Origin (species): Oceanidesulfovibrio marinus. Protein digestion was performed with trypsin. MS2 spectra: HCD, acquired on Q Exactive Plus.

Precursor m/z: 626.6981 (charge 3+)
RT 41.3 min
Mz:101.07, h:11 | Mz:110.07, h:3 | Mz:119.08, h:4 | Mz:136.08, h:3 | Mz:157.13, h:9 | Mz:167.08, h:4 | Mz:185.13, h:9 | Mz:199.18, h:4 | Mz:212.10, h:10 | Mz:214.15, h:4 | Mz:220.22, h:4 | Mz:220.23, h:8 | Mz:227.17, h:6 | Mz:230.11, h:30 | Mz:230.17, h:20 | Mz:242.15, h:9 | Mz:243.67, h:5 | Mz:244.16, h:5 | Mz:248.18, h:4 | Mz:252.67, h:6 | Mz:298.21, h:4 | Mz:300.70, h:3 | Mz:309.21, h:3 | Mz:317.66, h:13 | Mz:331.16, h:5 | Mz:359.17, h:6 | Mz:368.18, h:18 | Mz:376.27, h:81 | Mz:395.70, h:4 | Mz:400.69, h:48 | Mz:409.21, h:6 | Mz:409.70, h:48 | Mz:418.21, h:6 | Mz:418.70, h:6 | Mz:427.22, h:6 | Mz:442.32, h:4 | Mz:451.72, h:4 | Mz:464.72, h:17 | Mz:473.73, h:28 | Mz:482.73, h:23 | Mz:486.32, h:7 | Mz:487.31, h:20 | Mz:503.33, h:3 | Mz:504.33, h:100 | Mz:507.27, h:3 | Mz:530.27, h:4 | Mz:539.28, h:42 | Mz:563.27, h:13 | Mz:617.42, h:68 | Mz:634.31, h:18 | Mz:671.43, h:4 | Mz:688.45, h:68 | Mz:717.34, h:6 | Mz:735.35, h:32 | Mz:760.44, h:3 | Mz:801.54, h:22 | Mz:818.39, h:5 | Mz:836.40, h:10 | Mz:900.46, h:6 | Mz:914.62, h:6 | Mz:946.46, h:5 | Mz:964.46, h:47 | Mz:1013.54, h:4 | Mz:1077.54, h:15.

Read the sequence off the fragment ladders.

The precursor is at m/z 626.6981, its charge is 3+, and its neutral mass is 1877.072 Da.

The y ions, taken from the C-terminus, build up from water plus a proton (19.018):
y1 376.27: +357.25 = K(+229.16)
y2 504.33: +128.06 = Q
y3 617.42: +113.09 = L/I
y4 688.45: +71.03 = A
y5 801.54: +113.09 = L/I
y6 914.62: +113.08 = L/I
MH+ minus the last y ion: 963.46 = an unread stretch

b ladder (N-terminus first), start = proton (1.007):
b? 563.27: +562.26 = a gap that may be M(+15.99) + W, after taking off the terminal +229.16 (this step gives no order)
b? 634.31: +71.04 = A
b? 735.35: +101.04 = T
b? 836.40: +101.05 = T
b? 964.46: +128.06 = Q
b? 1077.54: +113.08 = L/I

Putting the steps together: [562.26]ATTQLLALQK(+229.16). This is not a full sequence. Read L as L or I.

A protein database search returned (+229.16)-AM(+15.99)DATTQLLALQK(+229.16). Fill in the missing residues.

(+229.16)-AM(+15.99)D weighs 562.262, for the gap of 562.26.
Its calculated mass is 1877.070 Da, and the precursor gives 1877.072.

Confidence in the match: secure
Peak annotations:
Q immonium 101.07
internal-LA-CO 157.13
internal-LA 185.13
internal-LL-CO 199.18
internal-TQ-H2O 212.10
internal-QL-CO 214.15
internal-LL 227.17
internal-TQ 230.11
cleaved tag 230.17
internal-QL 242.15
y2-NH3²⁺ 244.16
y2²⁺ 252.67
internal-LLA 298.21
y3-NH3²⁺ 300.70
y3²⁺ 309.21
internal-TTQ 331.16
y1 376.27
y2-H2O 486.32
y2-NH3 487.31
y2 504.33
b3 563.27
y3 617.42
b4 634.31
y4-NH3 671.43
y4 688.45
b5-H2O 717.34
b5 735.35
y5 801.54
b6-H2O 818.39
b6 836.40
b7-CH4SO 900.46
y6 914.62
b7-H2O 946.46
b7 964.46
b8-CH4SO 1013.54
b8 1077.54